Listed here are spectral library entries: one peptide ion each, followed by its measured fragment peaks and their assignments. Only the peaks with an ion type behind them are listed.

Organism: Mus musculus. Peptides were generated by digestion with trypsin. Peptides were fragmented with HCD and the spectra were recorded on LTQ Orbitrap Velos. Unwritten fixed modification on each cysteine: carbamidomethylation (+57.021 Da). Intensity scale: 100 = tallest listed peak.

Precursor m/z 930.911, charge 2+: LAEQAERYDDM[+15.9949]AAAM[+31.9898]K
310.14,100% y2
1191.52,76% b10
381.18,63% y3
129.10,48% y1-H2O
147.11,44% y1
185.13,42% b2
452.22,38% y4
1076.49,32% b9
130.09,29% y1-NH3
157.13,21% a2
596.27,19% b10++
314.17,16% b3
523.25,15% y5
235.07,15% int(AM[+31.9898])
1487.67,13% b14-CH4SO
669.77,13% b11++
721.32,11% y7-CH4SO
292.13,11% y2-H2O
207.08,9% int(AM[+31.9898]-CO)
201.09,7% int(AE)
Estimated confidence: 0.90